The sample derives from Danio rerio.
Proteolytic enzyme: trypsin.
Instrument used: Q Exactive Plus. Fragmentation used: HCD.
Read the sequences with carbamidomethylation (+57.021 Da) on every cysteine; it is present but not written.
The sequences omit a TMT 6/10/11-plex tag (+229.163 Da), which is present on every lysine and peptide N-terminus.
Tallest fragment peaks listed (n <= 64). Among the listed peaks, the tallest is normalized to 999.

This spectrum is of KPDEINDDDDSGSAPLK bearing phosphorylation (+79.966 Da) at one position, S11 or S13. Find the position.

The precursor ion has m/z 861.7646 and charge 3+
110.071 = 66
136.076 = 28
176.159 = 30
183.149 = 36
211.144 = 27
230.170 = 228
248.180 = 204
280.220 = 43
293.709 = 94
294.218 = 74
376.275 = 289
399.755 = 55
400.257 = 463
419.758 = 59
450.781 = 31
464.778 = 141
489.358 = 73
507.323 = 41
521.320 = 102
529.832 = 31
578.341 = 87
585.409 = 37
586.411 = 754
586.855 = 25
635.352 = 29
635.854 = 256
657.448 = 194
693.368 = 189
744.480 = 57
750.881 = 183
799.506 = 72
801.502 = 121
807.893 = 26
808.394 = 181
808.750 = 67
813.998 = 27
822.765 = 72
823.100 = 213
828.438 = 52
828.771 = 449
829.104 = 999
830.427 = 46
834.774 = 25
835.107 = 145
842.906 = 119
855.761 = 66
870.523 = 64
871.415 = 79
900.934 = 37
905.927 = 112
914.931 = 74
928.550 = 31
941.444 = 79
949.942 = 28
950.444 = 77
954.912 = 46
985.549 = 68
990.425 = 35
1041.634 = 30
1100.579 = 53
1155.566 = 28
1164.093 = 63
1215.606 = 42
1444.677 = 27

A fit to y5 at 744.480 and y6 at 801.502 is obtained with S11 and not with S13. Result: site S11, KPDEINDDDDS[Phospho]GSAPLK.

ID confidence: confident, 99%
Assigned peaks: {"183.15": "internal-PL-CO", "211.14": "internal-PL", "230.17": "whole tag", "293.71": "y3++", "294.22": "b1++", "376.28": "y1", "400.26": "b3++", "464.78": "b4++", "489.36": "y2", "521.32": "b5++", "578.34": "b6++", "586.41": "y3", "635.85": "b7++", "657.45": "y4", "693.37": "b8++", "744.48": "y5", "750.88": "b9++", "799.51": "b3", "801.50": "y6", "808.39": "b10++", "829.10": "prec-H3PO4+++", "842.91": "b11-H3PO4++", "855.76": "prec-H2O+++", "870.52": "y7-H3PO4", "871.42": "b12-H3PO4++", "914.93": "b13-H3PO4++", "928.55": "b4", "949.94": "y16-H3PO4++", "950.44": "b14-H3PO4++", "954.91": "b13-H2O++", "985.55": "y8-H3PO4", "990.43": "b14-H2O++", "1041.63": "b5", "1100.58": "y9-H3PO4", "1215.61": "y10-H3PO4", "1444.68": "y12-H3PO4"}